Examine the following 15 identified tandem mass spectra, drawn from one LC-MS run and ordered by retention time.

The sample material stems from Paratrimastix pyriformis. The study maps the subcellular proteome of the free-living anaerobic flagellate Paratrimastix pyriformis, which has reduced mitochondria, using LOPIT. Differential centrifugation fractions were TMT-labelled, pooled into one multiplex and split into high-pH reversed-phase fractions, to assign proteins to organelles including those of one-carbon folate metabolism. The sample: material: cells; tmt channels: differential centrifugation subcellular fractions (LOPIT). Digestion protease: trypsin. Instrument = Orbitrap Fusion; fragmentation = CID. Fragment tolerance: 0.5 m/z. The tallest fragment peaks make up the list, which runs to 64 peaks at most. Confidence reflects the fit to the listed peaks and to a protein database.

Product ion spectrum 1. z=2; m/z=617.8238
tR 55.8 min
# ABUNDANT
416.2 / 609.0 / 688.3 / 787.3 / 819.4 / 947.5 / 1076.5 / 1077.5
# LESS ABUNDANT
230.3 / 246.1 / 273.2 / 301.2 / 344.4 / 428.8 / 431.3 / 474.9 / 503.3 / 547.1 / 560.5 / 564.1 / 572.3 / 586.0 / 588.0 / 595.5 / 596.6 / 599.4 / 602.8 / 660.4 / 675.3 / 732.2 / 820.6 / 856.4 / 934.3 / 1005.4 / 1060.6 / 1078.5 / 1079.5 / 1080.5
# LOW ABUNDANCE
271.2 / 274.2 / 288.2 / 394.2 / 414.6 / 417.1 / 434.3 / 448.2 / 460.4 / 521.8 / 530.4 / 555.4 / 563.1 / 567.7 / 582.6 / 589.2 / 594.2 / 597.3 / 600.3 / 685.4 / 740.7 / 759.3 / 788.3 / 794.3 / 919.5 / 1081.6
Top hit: [+229.1629]-ADSGGAVC[+57.0215]LR
Estimated confidence: 99%
Alternative assignments: none close
Mods: a TMT 6/10/11-plex tag on the N-terminus and carbamidomethylation on C8
Interpreted peaks:
ion	m/z
y2-NH3	271.2
a1	273.2
y2	288.2
b1	301.2
b2	416.2
b2 13C	417.1
y3-NH3	431.3
y3	448.2
b3	503.3
b4	560.5
b5-H2O	599.4
precursor-H2O(2+)	609.0
y6	675.3
b6	688.3
b7	787.3
b7 13C	788.3
y8	819.4
y8 13C	820.6
y9	934.3
b8	947.5
b9	1060.6

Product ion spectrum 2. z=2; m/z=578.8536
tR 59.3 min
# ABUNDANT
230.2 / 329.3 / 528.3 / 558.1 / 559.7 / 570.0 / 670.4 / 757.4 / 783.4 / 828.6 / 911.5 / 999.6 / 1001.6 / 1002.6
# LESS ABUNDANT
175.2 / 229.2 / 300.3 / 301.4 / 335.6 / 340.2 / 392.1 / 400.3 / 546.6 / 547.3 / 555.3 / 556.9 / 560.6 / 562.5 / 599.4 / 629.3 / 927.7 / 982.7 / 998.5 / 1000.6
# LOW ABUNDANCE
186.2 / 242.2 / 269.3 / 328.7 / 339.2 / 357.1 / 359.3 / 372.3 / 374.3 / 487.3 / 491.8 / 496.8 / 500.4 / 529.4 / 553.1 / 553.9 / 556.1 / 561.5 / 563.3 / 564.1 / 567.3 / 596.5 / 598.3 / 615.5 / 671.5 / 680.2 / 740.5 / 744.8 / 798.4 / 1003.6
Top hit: [+229.1629]-VAQAALQAR
Estimated confidence: 99%
Alternative assignments: none close
Mods: a TMT 6/10/11-plex tag on the N-terminus
Interpreted peaks:
ion	m/z
y1	175.2
y2-NH3	229.2
a1	301.4
b1	329.3
y3-NH3	357.1
a2	372.3
y3	374.3
b2	400.3
y4	487.3
a3	500.4
b3	528.3
b3 13C	529.4
precursor-H2O(2+)	570.0
b4	599.4
y6	629.3
b5	670.4
b5 13C	671.5
y7	757.4
b6	783.4
y8	828.6
b7	911.5
b8	982.7

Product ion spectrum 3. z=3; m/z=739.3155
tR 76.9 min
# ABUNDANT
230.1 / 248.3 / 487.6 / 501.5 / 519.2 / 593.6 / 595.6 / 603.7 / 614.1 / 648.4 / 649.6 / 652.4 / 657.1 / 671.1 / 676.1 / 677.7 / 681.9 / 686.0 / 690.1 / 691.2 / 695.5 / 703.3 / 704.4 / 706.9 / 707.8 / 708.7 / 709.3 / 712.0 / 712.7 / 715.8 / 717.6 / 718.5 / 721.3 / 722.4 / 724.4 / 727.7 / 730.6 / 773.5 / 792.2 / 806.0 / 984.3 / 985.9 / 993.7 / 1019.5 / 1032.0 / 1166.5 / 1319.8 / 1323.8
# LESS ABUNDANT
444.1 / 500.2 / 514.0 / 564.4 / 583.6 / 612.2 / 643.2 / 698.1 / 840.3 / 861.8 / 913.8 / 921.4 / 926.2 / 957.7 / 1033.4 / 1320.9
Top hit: [+229.1629]-DVDDEDTFEEGSEESAGR
Estimated confidence: 99%
Alternative assignments: none close
Mods: a TMT 6/10/11-plex tag on the N-terminus
Interpreted peaks:
ion	m/z
b2	444.1
y5	519.2
y6 or b9(2+)	648.4
y13(2+)	707.8
b10(2+)	712.7
y8	792.2
b14(2+)	913.8
y9	921.4
b15(2+)	957.7
b7	1019.5
b8	1166.5

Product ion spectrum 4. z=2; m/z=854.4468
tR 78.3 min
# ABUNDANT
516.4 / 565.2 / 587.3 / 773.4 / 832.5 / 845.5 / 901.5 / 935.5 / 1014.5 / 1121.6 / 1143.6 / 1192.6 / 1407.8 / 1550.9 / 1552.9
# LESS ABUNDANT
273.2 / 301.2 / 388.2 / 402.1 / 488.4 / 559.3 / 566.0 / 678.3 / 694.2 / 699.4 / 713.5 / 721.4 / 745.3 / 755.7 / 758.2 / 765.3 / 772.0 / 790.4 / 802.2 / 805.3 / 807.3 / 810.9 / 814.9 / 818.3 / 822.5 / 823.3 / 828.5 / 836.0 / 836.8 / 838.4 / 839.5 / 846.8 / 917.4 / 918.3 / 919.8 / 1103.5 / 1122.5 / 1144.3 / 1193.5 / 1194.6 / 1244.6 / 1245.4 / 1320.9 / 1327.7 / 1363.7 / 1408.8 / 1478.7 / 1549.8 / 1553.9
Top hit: [+229.1629]-ASQAWQIETTTSR
Estimated confidence: 99%
Alternative assignments: none close
Mods: a TMT 6/10/11-plex tag on the N-terminus
Interpreted peaks:
ion	m/z
a1	273.2
b1	301.2
b2	388.2
a3	488.4
b3	516.4
a4	559.3
y5	565.2
b4	587.3
y6	694.2
a5	745.3
b5	773.4
y7-NH3	790.4
y7	807.3
precursor-H2O(2+)	845.5
b6	901.5
y8-H2O	917.4
y8-NH3	918.3
y8	935.5
b7	1014.5
y9-H2O	1103.5
y9	1121.6
y9 13C	1122.5
b8	1143.6
y10	1192.6
y10 13C	1193.5
b9	1244.6
b9 13C	1245.4
y11	1320.9
b10-H2O	1327.7
y12	1407.8
y12 13C	1408.8

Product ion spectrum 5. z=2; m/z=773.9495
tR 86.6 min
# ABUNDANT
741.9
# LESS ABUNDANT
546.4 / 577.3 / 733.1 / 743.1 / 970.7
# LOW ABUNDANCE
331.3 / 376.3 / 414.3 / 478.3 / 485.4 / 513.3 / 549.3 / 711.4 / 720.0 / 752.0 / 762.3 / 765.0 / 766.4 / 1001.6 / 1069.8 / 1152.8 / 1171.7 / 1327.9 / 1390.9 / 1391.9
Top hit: [+229.1629]-TM[+15.9949]VPTPEGLK[+229.1629]
Estimated confidence: 99%
Alternative assignments: none close
Mods: a TMT 6/10/11-plex tag on the N-terminus, oxidation on M2 and a TMT 6/10/11-plex tag on K10
Interpreted peaks:
ion	m/z
y1	376.3
b2	478.3
y3	546.4
a3	549.3
b3	577.3
precursor-H2O(2+)	765.0
y7	970.7
b7	1001.6
b9	1171.7

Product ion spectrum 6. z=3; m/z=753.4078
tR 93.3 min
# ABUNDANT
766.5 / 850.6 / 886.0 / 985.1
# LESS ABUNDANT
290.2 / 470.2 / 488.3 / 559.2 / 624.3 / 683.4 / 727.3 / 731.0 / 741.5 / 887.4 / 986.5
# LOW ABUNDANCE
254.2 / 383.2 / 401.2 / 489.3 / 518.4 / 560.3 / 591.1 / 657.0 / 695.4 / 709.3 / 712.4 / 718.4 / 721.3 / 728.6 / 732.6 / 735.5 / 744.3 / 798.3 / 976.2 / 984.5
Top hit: [+229.1629]-AEFTK[+229.1629]PDAAAAPAAPTPSS
Estimated confidence: 90%
Alternative assignments: none close
Mods: a TMT 6/10/11-plex tag on the N-terminus and a TMT 6/10/11-plex tag on K5
Interpreted peaks:
ion	m/z
y3	290.2
y5-H2O	470.2
y5	488.3
y5 13C	489.3
b7(2+)	624.3
b9(2+)	695.4
y8	727.3
b10(2+)	731.0
b11(2+)	766.5
b13(2+)	850.6
b14(2+)	886.0
b16(2+)	985.1

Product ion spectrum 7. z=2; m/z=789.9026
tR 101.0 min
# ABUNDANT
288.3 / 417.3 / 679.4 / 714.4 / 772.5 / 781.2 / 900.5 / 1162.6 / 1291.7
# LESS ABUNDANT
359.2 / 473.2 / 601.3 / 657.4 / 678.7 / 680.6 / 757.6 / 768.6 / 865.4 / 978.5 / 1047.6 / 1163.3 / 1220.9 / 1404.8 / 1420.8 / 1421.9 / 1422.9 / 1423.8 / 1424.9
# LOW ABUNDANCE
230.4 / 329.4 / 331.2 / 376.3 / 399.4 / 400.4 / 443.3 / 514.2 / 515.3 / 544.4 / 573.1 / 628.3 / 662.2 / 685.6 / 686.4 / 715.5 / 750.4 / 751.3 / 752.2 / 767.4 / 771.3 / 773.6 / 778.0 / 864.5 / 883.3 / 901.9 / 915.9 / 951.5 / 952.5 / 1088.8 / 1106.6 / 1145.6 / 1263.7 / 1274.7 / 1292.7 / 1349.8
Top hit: [+229.1629]-ENQLADFDELR
Estimated confidence: 99%
Alternative assignments: none close
Mods: a TMT 6/10/11-plex tag on the N-terminus
Interpreted peaks:
ion	m/z
y2	288.3
a1	331.2
b1	359.2
y3-H2O	399.4
y3	417.3
b2	473.2
y4-NH3	515.3
b3	601.3
y5	679.4
a4	686.4
b4	714.4
b4 13C	715.5
b5-H2O	767.4
precursor-H2O(2+)	781.2
y7	865.4
b6	900.5
y8	978.5
b7	1047.6
y9	1106.6
b8-NH3	1145.6
b8	1162.6
a9	1263.7
b9-NH3	1274.7
b9	1291.7
b9 13C	1292.7
b10	1404.8

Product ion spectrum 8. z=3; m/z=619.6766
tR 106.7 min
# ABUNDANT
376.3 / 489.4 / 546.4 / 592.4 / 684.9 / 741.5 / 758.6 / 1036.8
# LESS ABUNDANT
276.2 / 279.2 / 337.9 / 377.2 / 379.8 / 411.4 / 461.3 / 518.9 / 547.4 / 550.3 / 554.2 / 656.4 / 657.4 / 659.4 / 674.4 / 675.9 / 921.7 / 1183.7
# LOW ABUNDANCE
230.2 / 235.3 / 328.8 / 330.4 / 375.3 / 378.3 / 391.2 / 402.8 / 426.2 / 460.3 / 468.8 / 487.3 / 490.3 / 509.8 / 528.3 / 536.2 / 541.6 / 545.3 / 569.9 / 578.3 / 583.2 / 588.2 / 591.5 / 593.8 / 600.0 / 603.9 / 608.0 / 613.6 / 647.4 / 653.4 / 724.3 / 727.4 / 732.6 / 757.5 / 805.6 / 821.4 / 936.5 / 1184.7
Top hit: [+229.1629]-EQTAVYDFQGLK[+229.1629]
Estimated confidence: 99%
Alternative assignments: none close
Mods: a TMT 6/10/11-plex tag on the N-terminus and a TMT 6/10/11-plex tag on K12
Interpreted peaks:
ion	m/z
y4(2+)	337.9
y1	376.3
y1 13C	377.2
b5(2+)	379.8
y5(2+)	411.4
b6(2+)	461.3
y6(2+)	468.8
b2	487.3
y2	489.4
y2 13C	490.3
b7(2+)	518.9
y3	546.4
y3 13C	547.4
y7(2+)	550.3
b8(2+)	592.4
b9-H2O(2+)	647.4
b9(2+)	656.4
b4	659.4
y4	674.4
b10-H2O(2+)	675.9
b10(2+)	684.9
b11(2+)	741.5
b5	758.6
y5	821.4
b6	921.7
y6	936.5
b8	1183.7
b8 13C	1184.7

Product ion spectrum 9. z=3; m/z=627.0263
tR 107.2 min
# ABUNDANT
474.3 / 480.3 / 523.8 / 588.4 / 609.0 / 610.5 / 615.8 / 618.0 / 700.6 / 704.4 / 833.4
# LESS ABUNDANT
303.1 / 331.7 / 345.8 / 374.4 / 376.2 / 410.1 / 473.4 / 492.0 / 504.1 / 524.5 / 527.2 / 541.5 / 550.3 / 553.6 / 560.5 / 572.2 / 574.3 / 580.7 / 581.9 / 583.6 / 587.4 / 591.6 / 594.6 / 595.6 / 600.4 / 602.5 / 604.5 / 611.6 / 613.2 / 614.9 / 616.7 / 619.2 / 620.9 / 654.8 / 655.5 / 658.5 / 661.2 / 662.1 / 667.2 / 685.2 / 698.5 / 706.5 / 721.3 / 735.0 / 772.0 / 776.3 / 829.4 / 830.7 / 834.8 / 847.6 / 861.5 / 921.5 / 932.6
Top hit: [+229.1629]-LHPLGAEVEPAFTLR
Estimated confidence: 99%
Alternative assignments: none close
Mods: a TMT 6/10/11-plex tag on the N-terminus
Interpreted peaks:
ion	m/z
b4(2+)	345.8
b5(2+)	374.4
b7(2+)	474.3
b2	480.3
b8(2+)	523.8
b9(2+)	588.4
y11(2+)	595.6
y13(2+)	700.6
y6	704.4
y7	833.4
y8	932.6

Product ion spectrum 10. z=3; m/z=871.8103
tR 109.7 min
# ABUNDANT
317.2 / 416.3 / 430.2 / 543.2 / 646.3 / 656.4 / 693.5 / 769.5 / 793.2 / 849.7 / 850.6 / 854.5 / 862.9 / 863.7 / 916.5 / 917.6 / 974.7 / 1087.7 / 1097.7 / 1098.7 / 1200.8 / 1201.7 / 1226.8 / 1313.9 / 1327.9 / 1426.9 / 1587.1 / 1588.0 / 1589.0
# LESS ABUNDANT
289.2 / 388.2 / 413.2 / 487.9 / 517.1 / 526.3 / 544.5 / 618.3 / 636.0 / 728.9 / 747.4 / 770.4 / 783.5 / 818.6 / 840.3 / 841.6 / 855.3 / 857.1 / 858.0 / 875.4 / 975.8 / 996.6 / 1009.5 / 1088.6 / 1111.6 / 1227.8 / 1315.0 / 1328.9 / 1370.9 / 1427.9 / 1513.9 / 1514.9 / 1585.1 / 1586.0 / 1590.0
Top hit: [+229.1629]-K[+229.1629]PADWVDDAQIPDVNDK[+229.1629]
Estimated confidence: 85%
Alternative assignments: another sequence or form (15%)
Mods: a TMT 6/10/11-plex tag on the N-terminus, a TMT 6/10/11-plex tag on K1 and a TMT 6/10/11-plex tag on K17
Interpreted peaks:
ion	m/z
b7(2+)	636.0
a2	656.4
b8(2+)	693.5
b9(2+)	728.9
b10(2+)	793.2
b11(2+)	849.7
y13-H2O(2+)	863.7
y6	916.5
y6 13C	917.6

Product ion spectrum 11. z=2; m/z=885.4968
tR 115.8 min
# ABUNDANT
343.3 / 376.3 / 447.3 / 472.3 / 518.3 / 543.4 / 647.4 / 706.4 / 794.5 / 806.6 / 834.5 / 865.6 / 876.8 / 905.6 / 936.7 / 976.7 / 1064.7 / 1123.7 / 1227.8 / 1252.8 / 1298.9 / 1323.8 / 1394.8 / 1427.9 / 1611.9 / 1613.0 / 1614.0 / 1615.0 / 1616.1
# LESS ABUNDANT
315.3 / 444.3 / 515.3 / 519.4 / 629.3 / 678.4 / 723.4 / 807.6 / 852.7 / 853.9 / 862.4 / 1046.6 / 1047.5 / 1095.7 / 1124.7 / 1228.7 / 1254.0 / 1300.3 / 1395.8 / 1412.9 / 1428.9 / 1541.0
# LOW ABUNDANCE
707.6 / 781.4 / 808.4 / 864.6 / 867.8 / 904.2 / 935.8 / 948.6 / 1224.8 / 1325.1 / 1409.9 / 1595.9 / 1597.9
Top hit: [+229.1629]-LEAYQAAFEAAK[+229.1629]
Estimated confidence: 99%
Alternative assignments: none close
Mods: a TMT 6/10/11-plex tag on the N-terminus and a TMT 6/10/11-plex tag on K12
Interpreted peaks:
ion	m/z
a1	315.3
b1	343.3
y1	376.3
a2	444.3
y2	447.3
b2	472.3
a3	515.3
y3	518.3
y3 13C	519.4
b3	543.4
y4	647.4
a4	678.4
b4	706.4
b4 13C	707.6
y5	794.5
a5	806.6
b5	834.5
y6	865.6
precursor-H2O(2+)	876.8
b6	905.6
y7	936.7
a7	948.6
b7	976.7
y8-H2O	1046.6
y8-NH3	1047.5
y8	1064.7
a8	1095.7
b8	1123.7
b8 13C	1124.7
a9	1224.8
y9	1227.8
y9 13C	1228.7
b9	1252.8
y10	1298.9
b10	1323.8
b11	1394.8
b11 13C	1395.8
y11-H2O	1409.9
y11	1427.9
y11 13C	1428.9

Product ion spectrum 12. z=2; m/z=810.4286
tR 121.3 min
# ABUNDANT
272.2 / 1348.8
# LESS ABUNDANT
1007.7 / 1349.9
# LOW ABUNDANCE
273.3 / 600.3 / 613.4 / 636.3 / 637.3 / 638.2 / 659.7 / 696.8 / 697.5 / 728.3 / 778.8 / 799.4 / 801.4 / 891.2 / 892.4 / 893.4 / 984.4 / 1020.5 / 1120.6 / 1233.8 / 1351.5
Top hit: [+229.1629]-LQEYEDLIDPR
Estimated confidence: 99%
Alternative assignments: none close
Mods: a TMT 6/10/11-plex tag on the N-terminus
Interpreted peaks:
ion	m/z
y2	272.2
y5	613.4
precursor-H2O(2+)	801.4
b5	892.4
b5 13C	893.4
b6	1007.7
b7	1120.6
b8	1233.8
b9	1348.8
b9 13C	1349.9

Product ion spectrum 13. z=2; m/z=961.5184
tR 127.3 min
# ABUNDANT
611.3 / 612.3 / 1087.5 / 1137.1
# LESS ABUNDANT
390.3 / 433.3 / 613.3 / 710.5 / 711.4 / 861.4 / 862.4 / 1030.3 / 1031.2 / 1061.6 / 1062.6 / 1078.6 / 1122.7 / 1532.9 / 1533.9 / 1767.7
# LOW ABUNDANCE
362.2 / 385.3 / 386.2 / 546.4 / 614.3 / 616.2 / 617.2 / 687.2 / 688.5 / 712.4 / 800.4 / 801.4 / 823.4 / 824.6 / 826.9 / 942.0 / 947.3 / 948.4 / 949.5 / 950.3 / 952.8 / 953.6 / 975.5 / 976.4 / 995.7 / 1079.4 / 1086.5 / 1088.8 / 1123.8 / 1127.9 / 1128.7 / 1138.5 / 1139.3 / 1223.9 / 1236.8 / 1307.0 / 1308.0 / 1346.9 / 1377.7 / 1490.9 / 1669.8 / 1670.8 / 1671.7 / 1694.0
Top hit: [+229.1629]-C[+57.0215]PEALFNPSMIGK[+229.1629]
Estimated confidence: 90%
Alternative assignments: none close
Mods: a TMT 6/10/11-plex tag on the N-terminus, carbamidomethylation on C1 and a TMT 6/10/11-plex tag on K13
Interpreted peaks:
ion	m/z
a1	362.2
b1	390.3
y2	433.3
y3	546.4
b3	616.2
b4	687.2
b5	800.4
b5 13C	801.4
y6	861.4
b6	947.3
b6 13C	948.4
y7	975.5
b7	1061.6
b7 13C	1062.6
y8	1122.7
y12	1532.9

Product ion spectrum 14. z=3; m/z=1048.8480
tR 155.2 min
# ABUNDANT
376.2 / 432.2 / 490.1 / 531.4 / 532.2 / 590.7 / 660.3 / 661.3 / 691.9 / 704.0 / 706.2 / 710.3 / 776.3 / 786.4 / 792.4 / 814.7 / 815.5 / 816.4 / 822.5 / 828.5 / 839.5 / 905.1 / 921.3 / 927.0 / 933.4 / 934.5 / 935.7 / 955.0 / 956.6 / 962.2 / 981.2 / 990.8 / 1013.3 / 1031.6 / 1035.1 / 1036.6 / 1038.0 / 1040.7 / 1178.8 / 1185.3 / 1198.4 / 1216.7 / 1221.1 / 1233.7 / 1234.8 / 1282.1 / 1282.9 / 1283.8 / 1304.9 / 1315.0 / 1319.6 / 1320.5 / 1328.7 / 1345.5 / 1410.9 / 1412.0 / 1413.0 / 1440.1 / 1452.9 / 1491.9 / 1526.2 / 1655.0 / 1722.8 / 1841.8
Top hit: [+229.1629]-MAVPSAFTYNVDEWADDDDIGLNK[+229.1629]
Estimated confidence: 99%
Alternative assignments: none close
Mods: a TMT 6/10/11-plex tag on the N-terminus and a TMT 6/10/11-plex tag on K24
Interpreted peaks:
ion	m/z
y1	376.2
b2	432.2
y2	490.1
b3	531.4
y4	660.3
b6	786.4
b14(2+)	921.3
b7	933.4
b15(2+)	956.6
y9	1233.7
b22-H2O(2+) or b22-NH3(2+)	1319.6
b11	1410.9
b11 13C	1412.0

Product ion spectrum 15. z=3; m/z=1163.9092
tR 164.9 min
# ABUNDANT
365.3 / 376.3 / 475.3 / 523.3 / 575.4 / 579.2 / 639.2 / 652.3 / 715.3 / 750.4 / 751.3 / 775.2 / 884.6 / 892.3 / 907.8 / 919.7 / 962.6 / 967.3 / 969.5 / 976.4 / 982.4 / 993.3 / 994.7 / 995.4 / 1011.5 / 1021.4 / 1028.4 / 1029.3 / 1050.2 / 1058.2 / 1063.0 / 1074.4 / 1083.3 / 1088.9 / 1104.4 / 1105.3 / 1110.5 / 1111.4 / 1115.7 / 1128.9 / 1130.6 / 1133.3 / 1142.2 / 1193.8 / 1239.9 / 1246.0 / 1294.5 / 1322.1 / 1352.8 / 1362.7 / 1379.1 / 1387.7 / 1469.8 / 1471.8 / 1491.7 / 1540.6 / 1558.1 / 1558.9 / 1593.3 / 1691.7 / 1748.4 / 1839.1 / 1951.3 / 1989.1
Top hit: [+229.1629]-DYGSVFLVEGNENLALSC[+57.0215]VAEGWC[+57.0215]DVK[+229.1629]
Estimated confidence: 99%
Alternative assignments: none close
Mods: a TMT 6/10/11-plex tag on the N-terminus, carbamidomethylation on C18, carbamidomethylation on C24 and a TMT 6/10/11-plex tag on K27
Interpreted peaks:
ion	m/z
y1	376.3
y2	475.3
b4	652.3
y4	750.4
b15(2+)	919.7
b16-H2O(2+) or y15-H2O(2+)	967.3
b16(2+) or y15(2+)	976.4
y6	993.3
b7	1011.5
y17-H2O(2+) or y17-NH3(2+)	1088.9
b8	1110.5
y8	1193.8
b9	1239.9
y25(2+)	1491.7
b26(2+)	1558.1
b16 or y15	1951.3